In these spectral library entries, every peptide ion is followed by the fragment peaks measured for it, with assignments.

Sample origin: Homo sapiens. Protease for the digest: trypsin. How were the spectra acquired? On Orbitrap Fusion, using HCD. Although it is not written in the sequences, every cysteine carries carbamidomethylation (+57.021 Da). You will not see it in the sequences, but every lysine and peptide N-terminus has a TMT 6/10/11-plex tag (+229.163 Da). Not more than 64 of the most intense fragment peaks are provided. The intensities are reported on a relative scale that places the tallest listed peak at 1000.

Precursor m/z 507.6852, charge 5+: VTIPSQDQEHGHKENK
101.071 | 30 = imm(Q)
110.071 | 86 = imm(H)
133.043 | 27
157.097 | 59 = PS-CO internal
185.092 | 45 = PS internal
215.155 | 37
216.098 | 30 = SQ internal
230.170 | 168 = whole tag
248.181 | 52
301.244 | 57 = a1
329.238 | 225 = b1
376.275 | 46 = y1
386.260 | 101
386.296 | 36
402.291 | 61 = a2
412.276 | 161 = b2-H2O
428.177 | 37 = PSQD internal
429.280 | 39
430.286 | 1000 = b2
436.591 | 76 = y7+++
475.282 | 56
488.814 | 144 = y4++
494.757 | 25
498.763 | 125
499.014 | 130
515.376 | 153 = a3
516.286 | 34
516.617 | 102
522.291 | 48 = y9+++
525.360 | 100 = b3-H2O
531.334 | 34
543.371 | 537 = b3
557.343 | 146 = y5++
557.649 | 26
560.634 | 155 = y10+++
585.354 | 35
585.854 | 373 = y6++
597.316 | 69
597.647 | 197
602.014 | 26
603.321 | 90 = y11+++
614.317 | 28
614.649 | 50
619.362 | 85 = y3
620.654 | 28
624.359 | 78
626.325 | 82
629.987 | 76
631.998 | 41
632.331 | 540 = y12+++
635.659 | 260
654.384 | 242 = y7++
658.679 | 48
659.011 | 83
664.346 | 27
664.682 | 318 = y13+++
718.905 | 89 = y8++
774.423 | 32 = y9-NH3++
782.934 | 45 = y9++
840.448 | 90 = y10++
869.432 | 30
917.960 | 31
947.993 | 33 = y12++
952.986 | 27
ID confidence: very strong

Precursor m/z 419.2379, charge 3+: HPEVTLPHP
110.071 | 649 = imm(H)
116.071 | 423 = y1
120.081 | 42
156.077 | 38
166.061 | 89
170.121 | 111
173.150 | 70
173.461 | 62
175.156 | 39
176.160 | 70
184.118 | 56 = b1++
187.144 | 30
191.129 | 29
199.108 | 190 = PE-CO internal
207.124 | 210
227.103 | 216 = PE internal
230.170 | 581 = whole tag
232.644 | 28 = b2++
235.119 | 538 = y2-H2O
248.181 | 61
253.129 | 143 = y2
283.168 | 313
297.166 | 338 = b3++
326.171 | 62 = PEV internal
332.703 | 68
339.234 | 297 = a1
346.700 | 237 = b4++
350.182 | 229 = y3
366.226 | 47
367.229 | 1000 = b1
375.209 | 46
376.275 | 105
379.213 | 37
383.225 | 30
387.716 | 36
388.218 | 788 = b5-H2O++
390.176 | 28
397.224 | 326 = b5++
409.208 | 68
423.224 | 29
427.218 | 44 = PEVT internal
430.763 | 68
444.760 | 55 = b6-H2O++
449.250 | 45 = TLPH internal
453.766 | 50 = b6++
463.267 | 31 = y4
489.360 | 78
512.308 | 29
522.293 | 49
527.236 | 29
540.303 | 56 = PEVTL internal
548.317 | 29
564.313 | 74 = y5
565.327 | 38 = a3
593.325 | 240 = b3
663.380 | 64 = y6
692.394 | 83 = b4
749.412 | 44
775.430 | 198 = b5-H2O
792.427 | 55 = y7
793.441 | 252 = b5
878.530 | 41 = a6
888.514 | 43 = b6-H2O
906.526 | 142 = b6
ID confidence: very strong